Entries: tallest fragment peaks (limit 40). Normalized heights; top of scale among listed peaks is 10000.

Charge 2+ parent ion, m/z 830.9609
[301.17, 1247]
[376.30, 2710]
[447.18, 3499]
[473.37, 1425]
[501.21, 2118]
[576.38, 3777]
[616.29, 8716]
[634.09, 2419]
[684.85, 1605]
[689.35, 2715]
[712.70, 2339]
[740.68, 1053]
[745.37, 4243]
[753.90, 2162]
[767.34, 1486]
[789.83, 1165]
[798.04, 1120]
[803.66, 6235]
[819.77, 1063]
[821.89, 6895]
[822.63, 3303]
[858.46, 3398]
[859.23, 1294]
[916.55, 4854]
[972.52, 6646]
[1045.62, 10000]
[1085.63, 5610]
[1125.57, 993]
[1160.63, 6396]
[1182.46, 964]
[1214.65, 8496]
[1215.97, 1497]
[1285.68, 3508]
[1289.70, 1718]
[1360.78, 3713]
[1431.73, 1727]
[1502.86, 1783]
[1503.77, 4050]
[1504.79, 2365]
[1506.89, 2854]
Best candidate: (+229.16)-AAEDELNIEAK(+229.16)
How sure: 0.99
Modified residues: a TMT 6/10/11-plex tag on the N-terminus and a TMT 6/10/11-plex tag on K11
Elemental formula: C66[13C]8H123N15[15N]2O25
Precursor error: -0.8 ppm
Explained intensity: 74%
Bond coverage: 10 of 10
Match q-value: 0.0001
Source protein: Mitochondrial inner membrane m-AAA protease component paraplegin (SPG7, Q9UQ90)
Taxon: Homo sapiens
Stretches of unproven order: none
Matched peaks: 1045.62: y7, 616.29: b4, 1214.65: b9, 821.89: precursor-H2O²⁺, 972.52: b7, 1160.63: y8, 803.66: y5, 1085.63: b8, 916.55: y6, 745.37: b5, 576.38: y3, 1360.78: y10, 1285.68: b10, 447.18: y2, 858.46: b6, 689.35: y4, 376.30: y1, 501.21: b3, 1289.70: y9, 473.37: a3, 301.17: b1

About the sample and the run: Taxon: Homo sapiens. Sample details: fraction: 5. For digestion, trypsin was used. Instrument and fragmentation method: Orbitrap Fusion Lumos, CID. Fragments were measured at unit resolution, so match them within 0.5 m/z.